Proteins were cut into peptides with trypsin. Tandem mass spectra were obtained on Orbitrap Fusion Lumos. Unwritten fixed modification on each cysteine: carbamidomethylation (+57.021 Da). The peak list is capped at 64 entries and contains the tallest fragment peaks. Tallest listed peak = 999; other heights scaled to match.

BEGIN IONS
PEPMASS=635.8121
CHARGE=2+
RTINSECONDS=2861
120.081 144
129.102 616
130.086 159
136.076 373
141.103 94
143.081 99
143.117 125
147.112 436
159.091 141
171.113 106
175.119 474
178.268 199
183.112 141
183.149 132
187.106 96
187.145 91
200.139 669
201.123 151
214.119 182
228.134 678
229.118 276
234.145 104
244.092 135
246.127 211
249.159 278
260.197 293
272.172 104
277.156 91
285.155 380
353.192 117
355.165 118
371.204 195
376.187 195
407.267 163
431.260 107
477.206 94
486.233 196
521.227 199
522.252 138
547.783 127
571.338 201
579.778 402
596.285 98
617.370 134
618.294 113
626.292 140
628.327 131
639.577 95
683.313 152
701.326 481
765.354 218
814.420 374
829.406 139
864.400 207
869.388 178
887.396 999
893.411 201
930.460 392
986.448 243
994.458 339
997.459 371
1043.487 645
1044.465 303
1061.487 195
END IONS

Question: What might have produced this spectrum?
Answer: NLGVWSQDHSK, 0.99

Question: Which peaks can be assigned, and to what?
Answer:
mz,ion
147.112,y1
234.145,y2
371.204,y3
486.233,y4
701.326,y6
887.396,y7
1043.487,y9
522.252,y9^2+
228.134,b2
285.155,b3
129.102,y1-H2O
130.086,y1-NH3
353.192,y3-H2O
596.285,y5-H2O
683.313,y6-H2O
869.388,y7-H2O
200.139,a2
159.091,imm(W)